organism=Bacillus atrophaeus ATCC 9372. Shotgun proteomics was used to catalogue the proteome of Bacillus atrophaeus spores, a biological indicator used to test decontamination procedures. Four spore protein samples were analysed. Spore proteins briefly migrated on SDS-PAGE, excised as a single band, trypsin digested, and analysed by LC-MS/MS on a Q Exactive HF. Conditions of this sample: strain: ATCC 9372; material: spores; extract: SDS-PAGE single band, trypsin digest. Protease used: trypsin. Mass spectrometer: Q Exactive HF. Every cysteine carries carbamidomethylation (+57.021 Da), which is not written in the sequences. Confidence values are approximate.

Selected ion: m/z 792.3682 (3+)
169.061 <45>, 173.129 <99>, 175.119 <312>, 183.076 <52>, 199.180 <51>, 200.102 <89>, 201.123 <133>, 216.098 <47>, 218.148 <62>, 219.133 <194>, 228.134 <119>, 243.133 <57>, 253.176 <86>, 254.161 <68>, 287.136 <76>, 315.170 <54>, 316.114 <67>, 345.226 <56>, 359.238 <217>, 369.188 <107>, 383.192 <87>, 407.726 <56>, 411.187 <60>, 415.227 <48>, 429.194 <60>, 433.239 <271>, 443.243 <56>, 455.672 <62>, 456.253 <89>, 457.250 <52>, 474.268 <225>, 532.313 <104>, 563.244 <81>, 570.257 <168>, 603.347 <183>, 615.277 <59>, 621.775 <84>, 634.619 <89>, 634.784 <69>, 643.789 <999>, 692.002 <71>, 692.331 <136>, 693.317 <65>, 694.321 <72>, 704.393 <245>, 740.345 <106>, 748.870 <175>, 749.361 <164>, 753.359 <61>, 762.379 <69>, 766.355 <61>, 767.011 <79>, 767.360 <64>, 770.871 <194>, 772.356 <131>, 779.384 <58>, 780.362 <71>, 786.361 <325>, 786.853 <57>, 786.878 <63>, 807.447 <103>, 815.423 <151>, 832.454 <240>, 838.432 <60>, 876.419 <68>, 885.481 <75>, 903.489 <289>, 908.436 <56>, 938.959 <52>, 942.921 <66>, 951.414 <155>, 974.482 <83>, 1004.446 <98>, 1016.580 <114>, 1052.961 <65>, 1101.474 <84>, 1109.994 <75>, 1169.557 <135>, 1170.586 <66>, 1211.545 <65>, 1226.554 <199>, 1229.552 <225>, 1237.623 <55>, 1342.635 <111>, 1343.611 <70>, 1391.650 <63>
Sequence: RPDYISAFWNVVNWDEVAR and a calcium ion in place of two protons (+37.947 Da), position not fixed by the fragments
Confidence in the match: 0.40
Precursor neutral mass: 2374.083 Da
What each peak is:
  175.12 y1
  254.16 b2
  345.23 y3
  369.19 b3
  455.67 y7-17(2+)
  456.25 y4-18
  474.27 y4
  563.24 y9(2+)
  786.36 precursor-18(3+)
  786.85 y12(2+)
  942.92 b15-17(2+)
  951.41 b15(2+)
  1052.96 y17-17(2+)
  1101.47 y18-17(2+)
  1109.99 y18(2+)